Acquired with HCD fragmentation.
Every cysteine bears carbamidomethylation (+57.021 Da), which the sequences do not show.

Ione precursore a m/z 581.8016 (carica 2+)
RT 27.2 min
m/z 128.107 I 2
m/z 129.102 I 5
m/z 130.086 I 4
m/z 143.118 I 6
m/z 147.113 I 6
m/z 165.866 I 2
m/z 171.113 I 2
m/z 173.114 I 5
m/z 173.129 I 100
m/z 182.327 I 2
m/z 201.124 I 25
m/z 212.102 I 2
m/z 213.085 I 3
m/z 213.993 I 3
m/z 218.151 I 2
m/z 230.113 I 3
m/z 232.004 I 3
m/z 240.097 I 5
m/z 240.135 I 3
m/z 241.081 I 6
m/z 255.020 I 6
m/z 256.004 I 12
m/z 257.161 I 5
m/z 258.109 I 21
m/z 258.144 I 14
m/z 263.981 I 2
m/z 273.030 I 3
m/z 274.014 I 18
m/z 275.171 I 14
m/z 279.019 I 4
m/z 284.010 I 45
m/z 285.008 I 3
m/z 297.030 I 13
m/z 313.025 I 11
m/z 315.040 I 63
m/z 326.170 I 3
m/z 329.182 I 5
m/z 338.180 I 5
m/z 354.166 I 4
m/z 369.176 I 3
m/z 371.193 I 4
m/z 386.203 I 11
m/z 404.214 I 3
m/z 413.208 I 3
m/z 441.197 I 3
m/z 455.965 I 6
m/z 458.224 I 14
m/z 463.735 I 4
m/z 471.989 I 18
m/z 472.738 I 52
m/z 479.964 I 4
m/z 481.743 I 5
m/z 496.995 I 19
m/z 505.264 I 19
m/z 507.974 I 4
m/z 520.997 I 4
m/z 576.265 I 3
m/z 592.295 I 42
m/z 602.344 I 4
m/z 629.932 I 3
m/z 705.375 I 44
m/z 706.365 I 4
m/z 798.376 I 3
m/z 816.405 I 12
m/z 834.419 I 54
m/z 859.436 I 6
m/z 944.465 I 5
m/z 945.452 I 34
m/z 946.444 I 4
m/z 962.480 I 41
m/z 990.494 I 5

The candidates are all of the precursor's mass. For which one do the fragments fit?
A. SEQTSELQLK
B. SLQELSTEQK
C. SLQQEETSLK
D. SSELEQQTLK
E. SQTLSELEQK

Result: B, SLQELSTEQK.

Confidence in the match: firm, 99%
Ion assignments: y_1 = 147.113 | y_2 = 275.171 | y_3 = 404.214 | y_4 = 505.264 | y_5 = 592.295 | y_6 = 705.375 | y_7 = 834.419 | y_8 = 962.480 | y_8++ = 481.743 | b_2 = 201.124 | b_3 = 329.182 | b_4 = 458.224 | y_1-H2O = 129.102 | y_1-NH3 = 130.086 | y_2-H2O = 257.161 | y_2-NH3 = 258.144 | y_3-H2O = 386.203 | y_7-H2O = 816.405 | y_8-H2O = 944.465 | y_8-NH3 = 945.452 | y_8-H2O++ = 472.738 | b_4-NH3 = 441.197 | a_2 = 173.129 | QE-CO internal = 230.113 | QE-H2O internal = 240.097 | QE internal = 258.109 | LQE internal = 371.193